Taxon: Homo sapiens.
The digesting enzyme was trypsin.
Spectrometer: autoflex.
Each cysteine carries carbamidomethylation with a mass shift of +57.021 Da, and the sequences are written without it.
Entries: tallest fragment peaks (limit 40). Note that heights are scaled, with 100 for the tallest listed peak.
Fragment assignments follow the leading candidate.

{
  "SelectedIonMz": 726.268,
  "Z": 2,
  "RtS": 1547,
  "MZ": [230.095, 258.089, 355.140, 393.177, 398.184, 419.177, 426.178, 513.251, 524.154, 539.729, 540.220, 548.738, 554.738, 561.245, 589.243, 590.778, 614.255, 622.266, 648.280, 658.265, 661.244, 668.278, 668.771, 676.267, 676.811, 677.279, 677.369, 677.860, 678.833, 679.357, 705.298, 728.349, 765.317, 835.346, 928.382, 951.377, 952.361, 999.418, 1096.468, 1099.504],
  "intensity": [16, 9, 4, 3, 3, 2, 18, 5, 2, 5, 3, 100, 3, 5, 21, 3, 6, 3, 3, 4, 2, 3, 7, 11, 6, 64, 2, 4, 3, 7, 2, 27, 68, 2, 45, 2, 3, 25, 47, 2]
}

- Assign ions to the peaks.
  y3+ 393.177; y7+ 765.317; y8+ 928.382; y9+ 999.418; y10+ 1096.468; y10++ 548.738; y11++ 614.255; b5+ 524.154; y10-H2O++ 539.729; y10-NH3++ 540.220; b3-H3PO4+ 258.089; b4-H3PO4+ 355.140; b5-H3PO4+ 426.178; b6-H3PO4+ 589.243; b7-H3PO4+ 676.267; p-H3PO4++ 677.279

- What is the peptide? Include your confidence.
  1. GS[Phospho]MPAYSGNNMDK 99%

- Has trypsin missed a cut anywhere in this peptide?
  Zero.